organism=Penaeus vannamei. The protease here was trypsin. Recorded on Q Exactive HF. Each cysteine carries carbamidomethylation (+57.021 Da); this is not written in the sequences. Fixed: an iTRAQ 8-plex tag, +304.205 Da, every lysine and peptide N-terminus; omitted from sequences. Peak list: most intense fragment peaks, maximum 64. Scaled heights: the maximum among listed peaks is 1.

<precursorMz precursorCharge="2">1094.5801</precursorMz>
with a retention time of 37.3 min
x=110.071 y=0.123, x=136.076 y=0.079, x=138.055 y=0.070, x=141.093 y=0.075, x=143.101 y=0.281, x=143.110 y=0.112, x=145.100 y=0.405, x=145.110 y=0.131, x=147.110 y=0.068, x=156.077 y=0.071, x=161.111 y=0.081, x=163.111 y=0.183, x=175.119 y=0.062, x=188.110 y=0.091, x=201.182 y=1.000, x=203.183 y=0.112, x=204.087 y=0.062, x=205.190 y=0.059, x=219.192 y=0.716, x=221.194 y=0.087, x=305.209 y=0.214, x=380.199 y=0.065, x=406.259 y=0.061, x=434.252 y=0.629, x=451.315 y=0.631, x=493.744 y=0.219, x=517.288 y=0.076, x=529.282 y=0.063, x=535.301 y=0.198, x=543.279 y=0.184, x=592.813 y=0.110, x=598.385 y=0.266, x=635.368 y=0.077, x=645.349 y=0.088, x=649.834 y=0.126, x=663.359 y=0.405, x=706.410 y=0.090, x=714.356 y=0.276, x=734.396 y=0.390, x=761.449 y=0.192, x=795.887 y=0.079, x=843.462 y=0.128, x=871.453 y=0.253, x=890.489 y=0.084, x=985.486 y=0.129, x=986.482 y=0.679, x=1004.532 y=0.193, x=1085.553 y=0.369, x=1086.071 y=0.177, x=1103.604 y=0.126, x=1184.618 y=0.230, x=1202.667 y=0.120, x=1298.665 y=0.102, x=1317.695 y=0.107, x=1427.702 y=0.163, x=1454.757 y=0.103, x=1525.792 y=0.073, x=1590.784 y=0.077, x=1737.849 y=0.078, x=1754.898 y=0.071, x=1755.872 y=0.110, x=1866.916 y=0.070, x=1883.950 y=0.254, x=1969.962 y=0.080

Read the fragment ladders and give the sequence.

The precursor is at m/z 1094.5801, its charge is 2+, and its neutral mass is 2187.146 Da.

The y ions, taken from the C-terminus, build up from water plus a proton (19.018):
y1 451.315: +432.297 = K(+304.21)
y2 598.385: +147.070 = F
y3 761.449: +163.064 = Y
y4 890.489: +129.040 = E
y5 1004.532: +114.043 = N
y6 1103.604: +99.072 = V
y7 1202.667: +99.063 = V
y8 1317.695: +115.028 = D
y9 1454.757: +137.062 = H
y10 1525.792: +71.035 = A
y12 1754.898: +229.106 = perhaps Q + T (order unknown)
How far from the last y ion to MH+? 433.25 = E with the terminal +304.21

Reading from the N-terminal end, the b series starts at a proton (1.007):
b1 434.252: +433.245 = E with the terminal +304.21
b2 535.301: +101.049 = T
b3 663.359: +128.058 = Q
b4 734.396: +71.037 = A
b5 871.453: +137.057 = H
b6 986.482: +115.029 = D
b7 1085.553: +99.071 = V
b8 1184.618: +99.065 = V
b9 1298.665: +114.047 = N
b10 1427.702: +129.037 = E
(MH+ - H2O) less the final b ion: 742.44 = an unassigned stretch

With a calculated mass of 2187.142 Da, ETQAHDVVNEYFK is the matched peptide.

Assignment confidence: confident
Fragment ions: 110.071 imm. H, 136.076 imm. Y, 305.209 intact tag, 406.259 a1, 434.252 b1, 451.315 y1, 493.744 b6 2+, 517.288 b2-H2O, 535.301 b2, 543.279 b7 2+, 592.813 b8 2+, 598.385 y2, 635.368 a3, 645.349 b3-H2O, 649.834 b9 2+, 663.359 b3, 714.356 b10 2+, 734.396 b4, 761.449 y3, 795.887 b11 2+, 843.462 a5, 871.453 b5, 890.489 y4, 986.482 b6, 1004.532 y5, 1085.553 b7, 1086.071 precursor-NH3 2+, 1103.604 y6, 1184.618 b8, 1202.667 y7, 1298.665 b9, 1317.695 y8, 1427.702 b10, 1454.757 y9, 1525.792 y10, 1754.898 y12